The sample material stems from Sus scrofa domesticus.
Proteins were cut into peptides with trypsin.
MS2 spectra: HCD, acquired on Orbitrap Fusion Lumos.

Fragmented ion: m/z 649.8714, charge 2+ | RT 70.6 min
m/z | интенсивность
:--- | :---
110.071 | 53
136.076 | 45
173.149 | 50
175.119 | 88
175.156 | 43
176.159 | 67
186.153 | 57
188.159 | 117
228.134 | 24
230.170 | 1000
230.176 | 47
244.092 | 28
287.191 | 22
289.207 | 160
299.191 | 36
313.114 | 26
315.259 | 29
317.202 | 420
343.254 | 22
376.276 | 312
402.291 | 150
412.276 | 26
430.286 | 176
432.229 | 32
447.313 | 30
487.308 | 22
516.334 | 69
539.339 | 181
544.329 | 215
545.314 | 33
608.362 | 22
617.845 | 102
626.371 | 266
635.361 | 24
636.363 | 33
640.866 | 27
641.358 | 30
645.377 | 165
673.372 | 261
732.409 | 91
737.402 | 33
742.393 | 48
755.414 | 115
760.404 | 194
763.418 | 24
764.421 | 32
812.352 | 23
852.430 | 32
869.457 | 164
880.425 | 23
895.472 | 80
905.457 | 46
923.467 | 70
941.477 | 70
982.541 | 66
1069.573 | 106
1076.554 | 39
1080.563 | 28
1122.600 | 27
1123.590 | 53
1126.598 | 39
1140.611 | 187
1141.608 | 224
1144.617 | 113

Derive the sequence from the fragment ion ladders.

At charge 2+, a precursor m/z of 649.8714 gives a neutral mass of 1297.728 Da.

Reading from the C-terminal end, the y series starts at water plus a proton (19.018):
y1 376.276: +357.258 = K(+229.16)
y2 539.339: +163.063 = Y
y3 626.371: +87.032 = S
y4 755.414: +129.043 = E
y5 869.457: +114.043 = N
y6 982.541: +113.084 = L/I
Mass difference, last y ion to MH+: 316.19 = S with the terminal +229.16

From a start of one proton (1.007), the b ions read from the N-terminal end:
b1 317.202: +316.195 = S with the terminal +229.16
b2 430.286: +113.084 = L/I
b3 544.329: +114.043 = N
b4 673.372: +129.043 = E
b5 760.404: +87.032 = S
b6 923.467: +163.063 = Y
Delta mass, final b ion to full peptide (MH+ minus water): 357.26 = K(+229.16)

Record: peptide [TMT6plex]-SINESYK[TMT6plex], matched; mass 1297.728 Da, calculated. Caveat: nothing in these steps tells L from I.

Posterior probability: 0.99
What each peak is:
376.276 y1
539.339 y2
626.371 y3
755.414 y4
869.457 y5
982.541 y6
317.202 b1
430.286 b2
544.329 b3
673.372 b4
760.404 b5
923.467 b6
608.362 y3-H2O
737.402 y4-H2O
852.430 y5-NH3
412.276 b2-H2O
742.393 b5-H2O
905.457 b6-H2O
289.207 a1
402.291 a2
516.334 a3
645.377 a4
732.409 a5
895.472 a6
640.866 prec-H2O 2+
641.358 prec-NH3 2+
228.134 IN internal
244.092 NE internal
136.076 Imm-Y
230.170 cleaved tag